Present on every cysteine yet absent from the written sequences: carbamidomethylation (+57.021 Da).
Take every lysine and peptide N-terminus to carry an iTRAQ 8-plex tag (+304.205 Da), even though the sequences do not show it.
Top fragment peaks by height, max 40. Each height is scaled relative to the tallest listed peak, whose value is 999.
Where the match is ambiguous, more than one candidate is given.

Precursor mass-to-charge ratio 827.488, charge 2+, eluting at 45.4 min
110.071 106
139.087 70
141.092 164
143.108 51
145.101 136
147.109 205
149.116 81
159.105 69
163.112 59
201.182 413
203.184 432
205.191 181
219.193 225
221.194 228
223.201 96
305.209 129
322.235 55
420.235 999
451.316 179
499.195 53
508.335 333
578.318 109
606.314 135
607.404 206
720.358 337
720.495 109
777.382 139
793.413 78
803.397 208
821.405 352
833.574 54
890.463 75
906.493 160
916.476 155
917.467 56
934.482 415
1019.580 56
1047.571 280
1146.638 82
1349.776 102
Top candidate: DWNTLIVGK (99%)
Fragment assignments:
110.071 106 unknown
139.087 70 unknown
141.092 164 unknown
143.108 51 unknown
145.101 136 unknown
147.109 205 unknown
149.116 81 unknown
159.105 69 unknown
163.112 59 unknown
201.182 413 unknown
203.184 432 unknown
205.191 181 unknown
219.193 225 unknown
221.194 228 unknown
223.201 96 unknown
305.209 129 tag ion
322.235 55 unknown
420.235 999 b1
451.316 179 y1
499.195 53 unknown
508.335 333 y2
578.318 109 a2
606.314 135 b2
607.404 206 y3
720.358 337 b3
720.495 109 y4
777.382 139 unknown
793.413 78 a4
803.397 208 b4-H2O
821.405 352 b4
833.574 54 y5
890.463 75 unknown
906.493 160 a5
916.476 155 b5-H2O
917.467 56 b5-NH3
934.482 415 b5
1019.580 56 a6
1047.571 280 b6
1146.638 82 b7
1349.776 102 unknown

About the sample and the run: Source organism: Capra hircus. Protease: trypsin. Acquired on Q Exactive HF.